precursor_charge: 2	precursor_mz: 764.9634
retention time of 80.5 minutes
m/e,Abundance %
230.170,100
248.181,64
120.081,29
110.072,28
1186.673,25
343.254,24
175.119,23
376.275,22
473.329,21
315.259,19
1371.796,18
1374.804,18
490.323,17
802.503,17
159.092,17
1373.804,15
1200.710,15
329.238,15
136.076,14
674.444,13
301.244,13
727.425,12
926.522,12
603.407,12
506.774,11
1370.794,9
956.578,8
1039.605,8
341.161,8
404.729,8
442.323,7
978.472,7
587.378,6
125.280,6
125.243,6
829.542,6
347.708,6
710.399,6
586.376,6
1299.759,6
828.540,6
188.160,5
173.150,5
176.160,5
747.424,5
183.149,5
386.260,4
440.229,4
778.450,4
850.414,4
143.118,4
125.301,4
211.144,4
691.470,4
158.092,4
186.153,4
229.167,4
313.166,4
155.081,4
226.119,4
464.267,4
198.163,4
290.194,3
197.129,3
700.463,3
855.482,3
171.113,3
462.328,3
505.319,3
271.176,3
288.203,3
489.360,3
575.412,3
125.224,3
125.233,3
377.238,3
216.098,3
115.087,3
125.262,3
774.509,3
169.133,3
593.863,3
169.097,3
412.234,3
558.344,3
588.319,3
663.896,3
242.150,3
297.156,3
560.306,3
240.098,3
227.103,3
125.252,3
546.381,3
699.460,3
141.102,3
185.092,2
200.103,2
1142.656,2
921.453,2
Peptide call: [TMT6plex]-IFIAQPGWVLR
Match confidence: very strong, 99%
Also possible: none
Elemental formula: C72[13C]4H118N17[15N]O15
Mass error: -0.4 ppm
Share of listed intensity explained: 43%
Cleavages seen: 9 of 10
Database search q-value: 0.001
Protein match: J domain-containing protein (dnajc13, A0A8C4Z5B5)
Protein positions: 2044-2054
Species: Gadus morhua
Measured neutral mass: 1527.912 Da
Assigned peaks: y1 at 175.119, y2 at 288.203, y6 at 727.425, y7 at 855.482, y8 at 926.522, y9 at 1039.605, y10 at 1186.673, b1 at 343.254, b2 at 490.323, b3 at 603.407, b4 at 674.444, b5 at 802.503, b7 at 956.578, b8 at 1142.656, y1-NH3 at 158.092, y2-NH3 at 271.176, y6-NH3 at 710.399, a1 at 315.259, a2 at 462.328, a3 at 575.412, a5 at 774.509, int. AQP at 297.156, int. PGW at 341.161, int. PGWV at 440.229, imm(F) at 120.081, imm(W) at 159.092, whole tag at 230.170

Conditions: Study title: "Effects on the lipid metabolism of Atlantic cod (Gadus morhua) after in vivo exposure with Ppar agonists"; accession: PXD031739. Organism of origin: Gadus morhua. Sample details: material: liver. For digestion, trypsin was used. The instrument was Q Exactive, and the fragmentation method was HCD.